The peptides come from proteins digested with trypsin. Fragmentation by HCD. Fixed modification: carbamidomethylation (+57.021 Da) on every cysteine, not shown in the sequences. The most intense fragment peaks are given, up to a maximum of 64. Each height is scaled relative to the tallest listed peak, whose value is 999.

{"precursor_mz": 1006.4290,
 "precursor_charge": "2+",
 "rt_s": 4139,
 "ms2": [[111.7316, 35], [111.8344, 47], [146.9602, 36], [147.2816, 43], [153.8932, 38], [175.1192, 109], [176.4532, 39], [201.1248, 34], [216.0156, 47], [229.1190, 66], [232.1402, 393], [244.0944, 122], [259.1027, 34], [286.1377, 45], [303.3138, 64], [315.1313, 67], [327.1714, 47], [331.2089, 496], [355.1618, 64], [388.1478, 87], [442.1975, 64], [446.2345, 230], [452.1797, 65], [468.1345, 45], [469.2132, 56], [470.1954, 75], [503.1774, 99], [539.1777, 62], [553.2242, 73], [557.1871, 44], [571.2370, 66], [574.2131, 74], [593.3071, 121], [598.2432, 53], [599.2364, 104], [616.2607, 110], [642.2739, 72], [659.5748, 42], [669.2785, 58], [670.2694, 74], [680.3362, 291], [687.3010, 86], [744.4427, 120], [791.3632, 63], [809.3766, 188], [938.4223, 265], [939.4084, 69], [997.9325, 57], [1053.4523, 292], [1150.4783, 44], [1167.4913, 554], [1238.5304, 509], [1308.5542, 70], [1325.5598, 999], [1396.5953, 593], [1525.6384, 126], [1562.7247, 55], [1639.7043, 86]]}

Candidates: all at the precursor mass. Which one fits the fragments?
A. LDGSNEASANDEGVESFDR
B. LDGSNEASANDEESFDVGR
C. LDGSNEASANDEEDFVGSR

The answer is B. The number of matched b and y ions is 14 for A, 18 for B and 15 for C.

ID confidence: firm, 99%
What each peak is:
| m/z | ion |
|---|---|
| 175.1192 | y1 |
| 201.1248 | a2 |
| 229.1190 | b2 |
| 232.1402 | y2 |
| 244.0944 | internal NE |
| 259.1027 | internal GSN |
| 286.1377 | b3 |
| 315.1313 | internal NEA |
| 331.2089 | y3 |
| 355.1618 | b4-H2O |
| 388.1478 | internal GSNE |
| 446.2345 | y4 |
| 593.3071 | y5 |
| 598.2432 | b6-H2O |
| 599.2364 | b6-NH3 |
| 616.2607 | b6 |
| 669.2785 | b7-H2O |
| 670.2694 | b7-NH3 |
| 680.3362 | y6 |
| 687.3010 | b7 |
| 791.3632 | y7-H2O |
| 809.3766 | y7 |
| 938.4223 | y8 |
| 1053.4523 | y9 |
| 1150.4783 | y10-NH3 |
| 1167.4913 | y10 |
| 1238.5304 | y11 |
| 1325.5598 | y12 |
| 1396.5953 | y13 |
| 1525.6384 | y14 |